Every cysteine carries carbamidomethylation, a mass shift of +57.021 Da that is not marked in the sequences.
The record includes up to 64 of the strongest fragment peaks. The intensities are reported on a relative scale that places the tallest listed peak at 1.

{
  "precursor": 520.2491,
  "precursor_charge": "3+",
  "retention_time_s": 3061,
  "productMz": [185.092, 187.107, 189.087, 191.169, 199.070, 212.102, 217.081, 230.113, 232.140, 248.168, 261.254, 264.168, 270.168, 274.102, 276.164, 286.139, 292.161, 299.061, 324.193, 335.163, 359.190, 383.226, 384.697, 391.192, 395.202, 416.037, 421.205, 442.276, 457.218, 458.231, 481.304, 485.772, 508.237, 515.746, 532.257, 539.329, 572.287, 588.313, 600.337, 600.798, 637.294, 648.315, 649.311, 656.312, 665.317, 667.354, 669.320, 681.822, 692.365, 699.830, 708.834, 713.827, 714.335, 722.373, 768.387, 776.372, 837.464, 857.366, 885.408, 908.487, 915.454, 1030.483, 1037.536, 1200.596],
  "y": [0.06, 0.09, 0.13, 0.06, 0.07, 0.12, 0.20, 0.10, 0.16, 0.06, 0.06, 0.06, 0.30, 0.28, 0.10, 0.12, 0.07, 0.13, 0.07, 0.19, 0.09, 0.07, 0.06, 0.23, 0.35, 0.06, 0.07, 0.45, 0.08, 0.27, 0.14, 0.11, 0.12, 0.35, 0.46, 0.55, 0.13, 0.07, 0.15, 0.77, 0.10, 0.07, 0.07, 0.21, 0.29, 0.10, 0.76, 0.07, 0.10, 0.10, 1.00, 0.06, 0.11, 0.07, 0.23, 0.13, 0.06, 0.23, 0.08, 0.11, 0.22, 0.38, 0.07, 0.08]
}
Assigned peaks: 232.140 [y_2 +GR], 395.202 [y_3 +Y], 532.257 [y_4 +H], 669.320 [y_5 +H], 335.163 [y_5++], 768.387 [y_6 +V], 384.697 [y_6++], 915.454 [y_7 +F], 458.231 [y_7++], 1030.483 [y_8 +D], 515.746 [y_8++], 572.287 [y_9++ +I], 1200.596 [y_10 +G], 600.798 [y_10++], 665.317 [y_11++ +E], 708.834 [y_12++ +S], 230.113 [b_2 +[Carbamyl]-VS], 656.312 [y_11-H2O++], 699.830 [y_12-H2O++], 212.102 [b_2-H2O], 189.087 [internal SE-CO], 199.070 [internal SE-H2O], 217.081 [internal SE], 274.102 [internal SEG], 286.139 [internal GID]
Matches:
#1 [Carbamyl]-VSEGIDFVHHYGR [secure, 99%]
Elemental formula: C69H99N21O21
Matched intensity: 60%
Protein's organism: Homo sapiens
Stretches of unproven order: G12-R13

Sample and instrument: Material from Homo sapiens was analysed. Conditions of this sample: strain: BT-474; material: cultured breast cancer cells; extract: full proteome, hydrophilic strong anion exchange fractionation; fraction: 17. Proteolytic enzyme: trypsin. The experiment used HCD for fragmentation.